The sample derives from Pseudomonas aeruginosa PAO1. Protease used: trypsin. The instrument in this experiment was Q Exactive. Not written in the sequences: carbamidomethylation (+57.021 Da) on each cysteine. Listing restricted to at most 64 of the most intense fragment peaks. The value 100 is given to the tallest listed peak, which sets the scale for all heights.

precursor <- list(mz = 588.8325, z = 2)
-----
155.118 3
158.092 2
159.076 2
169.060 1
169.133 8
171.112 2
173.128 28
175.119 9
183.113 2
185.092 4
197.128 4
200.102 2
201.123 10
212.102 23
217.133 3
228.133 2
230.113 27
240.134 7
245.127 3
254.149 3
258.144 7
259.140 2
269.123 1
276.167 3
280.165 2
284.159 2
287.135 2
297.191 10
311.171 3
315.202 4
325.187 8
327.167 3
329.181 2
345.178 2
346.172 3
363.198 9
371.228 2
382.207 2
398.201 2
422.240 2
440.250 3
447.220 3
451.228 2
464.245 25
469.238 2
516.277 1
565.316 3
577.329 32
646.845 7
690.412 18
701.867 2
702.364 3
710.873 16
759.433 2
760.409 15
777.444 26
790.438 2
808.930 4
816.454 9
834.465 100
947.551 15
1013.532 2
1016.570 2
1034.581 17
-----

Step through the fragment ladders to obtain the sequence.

The 2+ precursor ion, m/z 588.8325, has neutral mass 1175.650 Da.

For the y series, read from the C-terminus and start from water plus a proton (19.018):
y1 175.119: +156.101 = R
y2 276.167: +101.048 = T
y3 363.198: +87.031 = S
y4 464.245: +101.047 = T
y5 577.329: +113.084 = L/I
y6 690.412: +113.083 = L/I
y7 777.444: +87.032 = S
y8 834.465: +57.021 = G
y9 947.551: +113.086 = L/I
y10 1034.581: +87.030 = S
Gap from the last y ion to MH+: 142.08 = possibly A + A

Result: [142.08]SLGSLLTSTR, incomplete where a mass is shown. I and L are not distinguished.

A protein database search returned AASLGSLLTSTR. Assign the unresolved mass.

142.08 = AA (calculated 142.074)
The whole peptide comes to 1175.651 Da, against 1175.650 measured.

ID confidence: 99%
Annotation: y1+ 175.119, y2+ 276.167, y3+ 363.198, y4+ 464.245, y5+ 577.329, y6+ 690.412, y7+ 777.444, y8+ 834.465, y9+ 947.551, y10+ 1034.581, b3+ 230.113, y1-NH3+ 158.092, y2-NH3+ 259.140, y3-NH3+ 346.172, y4-NH3+ 447.220, y7-H2O+ 759.433, y8-H2O+ 816.454, y10-H2O+ 1016.570, b3-H2O+ 212.102, b4-H2O+ 325.187, b5-H2O+ 382.207, b6-H2O+ 469.238, int. AS 159.076, int. LG 171.112, int. SL-CO 173.128, int. SL-H2O 183.113, int. SL 201.123, int. SLG-H2O 240.134, int. SLG 258.144, int. ASLG 329.181, int. SLGS 345.178, int. LGSL 371.228